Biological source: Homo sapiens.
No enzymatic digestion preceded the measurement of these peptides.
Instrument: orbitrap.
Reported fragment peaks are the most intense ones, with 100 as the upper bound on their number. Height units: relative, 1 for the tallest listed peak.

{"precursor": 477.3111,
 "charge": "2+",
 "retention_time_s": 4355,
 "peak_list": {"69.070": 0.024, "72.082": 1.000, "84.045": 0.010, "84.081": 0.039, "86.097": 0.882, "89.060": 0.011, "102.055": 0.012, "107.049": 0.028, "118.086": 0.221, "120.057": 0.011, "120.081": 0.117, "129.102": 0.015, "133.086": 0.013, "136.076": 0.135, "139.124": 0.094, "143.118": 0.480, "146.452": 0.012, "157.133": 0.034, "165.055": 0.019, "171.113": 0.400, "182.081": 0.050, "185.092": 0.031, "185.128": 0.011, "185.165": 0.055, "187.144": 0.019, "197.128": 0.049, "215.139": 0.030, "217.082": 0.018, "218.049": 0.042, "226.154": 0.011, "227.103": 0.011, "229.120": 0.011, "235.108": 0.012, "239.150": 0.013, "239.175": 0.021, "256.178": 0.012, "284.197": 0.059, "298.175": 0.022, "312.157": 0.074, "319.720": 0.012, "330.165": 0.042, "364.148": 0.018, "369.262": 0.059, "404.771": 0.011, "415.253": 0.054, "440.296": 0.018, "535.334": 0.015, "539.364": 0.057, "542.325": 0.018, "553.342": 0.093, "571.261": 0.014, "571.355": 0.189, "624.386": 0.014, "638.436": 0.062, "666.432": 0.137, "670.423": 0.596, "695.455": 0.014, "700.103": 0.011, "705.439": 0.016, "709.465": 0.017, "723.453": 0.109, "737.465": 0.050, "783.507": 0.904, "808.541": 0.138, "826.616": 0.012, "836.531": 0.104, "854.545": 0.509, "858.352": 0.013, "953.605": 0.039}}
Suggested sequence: VAIVRPSIV
Probability correct: 99%
Mods: none
Formula: C44H80N12O11
Mass error: +0.7 ppm
Explained intensity: 81%
Backbone bonds with an ion: 7 of 8
Measured neutral mass: 952.608 Da
Stretches of unproven order: P6-S7
Fragment assignments:
imm(V): 72.08
imm(L/I): 86.10
y1: 118.09
a2: 143.12
internal AI-CO: 157.13
b2: 171.11
internal PS: 185.09
internal AI: 185.13
internal VR: 256.18
b3: 284.20
internal PSI: 298.18
internal IVR: 369.26
y4: 415.25
internal AIVR: 440.30
b5: 539.36
y5-H2O: 553.34
y5: 571.36
y6: 670.42
a7: 695.46
b7-H2O: 705.44
b7: 723.45
y7: 783.51
a8: 808.54
b8: 836.53
y8: 854.55